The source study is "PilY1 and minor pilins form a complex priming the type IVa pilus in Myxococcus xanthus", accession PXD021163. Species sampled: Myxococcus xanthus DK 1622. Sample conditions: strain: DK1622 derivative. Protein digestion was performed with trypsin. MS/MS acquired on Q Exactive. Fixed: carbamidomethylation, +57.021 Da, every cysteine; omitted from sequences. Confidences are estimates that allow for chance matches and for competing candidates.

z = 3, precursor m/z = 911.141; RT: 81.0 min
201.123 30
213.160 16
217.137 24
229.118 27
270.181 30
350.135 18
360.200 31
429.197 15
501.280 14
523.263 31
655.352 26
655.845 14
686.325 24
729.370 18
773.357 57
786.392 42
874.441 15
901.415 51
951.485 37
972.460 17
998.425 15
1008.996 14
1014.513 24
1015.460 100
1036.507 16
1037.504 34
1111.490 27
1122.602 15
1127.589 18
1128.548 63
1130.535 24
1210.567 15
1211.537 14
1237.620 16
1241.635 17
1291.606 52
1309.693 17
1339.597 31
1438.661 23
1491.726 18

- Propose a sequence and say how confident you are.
  #1 VEEALTKDQILSLYINQSYYGQR (strong, 90%)

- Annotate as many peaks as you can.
  y3 at 360.20 | y4 at 523.26 | y5 at 686.33 | y6 at 773.36 | y7 at 901.42 | y8 at 1015.46 | y9 at 1128.55 | y10 at 1291.61 | y12 at 1491.73 | b2 at 229.12 | b4 at 429.20 | b9 at 1014.51 | b10 at 1127.59 | y8-NH3 at 998.43 | b12-H2O at 1309.69 | b12-H2O²⁺ at 655.35 | b12-NH3²⁺ at 655.85 | a2 at 201.12

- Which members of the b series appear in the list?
  b2, b4, b9 and b10.

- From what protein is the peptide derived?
  Penicillin-binding protein 1A (MXAN_5181, Q1D1Y9), residues 138 to 160.

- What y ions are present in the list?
  y3, y4, y5, y6, y7, y8, y9, y10 and y12.